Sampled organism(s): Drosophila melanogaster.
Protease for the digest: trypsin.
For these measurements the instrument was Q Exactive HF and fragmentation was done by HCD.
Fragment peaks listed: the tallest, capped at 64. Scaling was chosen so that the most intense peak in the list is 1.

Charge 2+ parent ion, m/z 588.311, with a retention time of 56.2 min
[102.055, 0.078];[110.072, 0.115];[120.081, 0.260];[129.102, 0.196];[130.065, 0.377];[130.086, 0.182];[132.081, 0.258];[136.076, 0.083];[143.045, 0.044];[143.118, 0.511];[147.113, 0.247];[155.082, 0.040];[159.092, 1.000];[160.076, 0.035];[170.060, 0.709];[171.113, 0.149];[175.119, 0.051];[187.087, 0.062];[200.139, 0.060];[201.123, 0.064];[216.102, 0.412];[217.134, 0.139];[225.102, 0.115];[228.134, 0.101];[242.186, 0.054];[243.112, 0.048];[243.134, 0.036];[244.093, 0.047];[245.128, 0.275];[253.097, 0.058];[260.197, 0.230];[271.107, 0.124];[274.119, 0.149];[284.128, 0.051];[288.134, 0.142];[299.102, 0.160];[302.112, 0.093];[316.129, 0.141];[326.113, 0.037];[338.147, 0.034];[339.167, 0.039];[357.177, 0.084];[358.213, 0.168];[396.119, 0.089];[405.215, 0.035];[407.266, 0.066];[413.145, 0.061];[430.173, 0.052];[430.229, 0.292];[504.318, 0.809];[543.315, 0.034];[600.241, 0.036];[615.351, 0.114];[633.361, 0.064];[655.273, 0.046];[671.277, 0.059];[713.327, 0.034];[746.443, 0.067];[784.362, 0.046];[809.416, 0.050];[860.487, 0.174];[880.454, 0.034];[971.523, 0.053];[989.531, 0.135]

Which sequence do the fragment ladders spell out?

Neutral mass 1174.607 Da (precursor m/z 588.311, 2+).

In the y series, reading runs from the C-terminus and begins at water plus a proton (19.018):
y1 147.113: +128.095 = K
y2 260.197: +113.084 = L/I
y3 407.266: +147.069 = F
y4 504.318: +97.052 = P
y5 633.361: +129.043 = E
y6 746.443: +113.082 = L/I
y7 860.487: +114.044 = N
y8 989.531: +129.044 = E
From the final y ion to the whole peptide (MH+): 186.08 = W

b ladder, read from the N-terminal end, beginning with a proton (1.007):
b2 316.129: +315.122 = a gap that may be E + W (this step gives no order)
b3 430.173: +114.044 = N

The peptide assignment is WENLEPFLK, for which the calculated mass is 1174.602 Da. These steps cannot tell L from I.

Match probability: 99%
Explained peaks:
* 147.113 = y1 +K
* 260.197 = y2 +L
* 407.266 = y3 +F
* 504.318 = y4 +P
* 633.361 = y5 +E
* 746.443 = y6 +L
* 860.487 = y7 +N
* 989.531 = y8 +E
* 316.129 = b2 +WE
* 430.173 = b3 +N
* 129.102 = y1-H2O
* 130.086 = y1-NH3
* 242.186 = y2-H2O
* 615.351 = y5-H2O
* 971.523 = y8-H2O
* 413.145 = b3-NH3
* 655.273 = b5-NH3
* 288.134 = a2
* 200.139 = NL-CO internal
* 217.134 = PF-CO internal
* 228.134 = NL internal
* 243.134 = LE internal
* 244.093 = EN internal
* 245.128 = PF internal
* 339.167 = ENL-H2O internal
* 357.177 = ENL internal
* 358.213 = PFL internal
* 102.055 = immonium E
* 120.081 = immonium F
* 159.092 = immonium W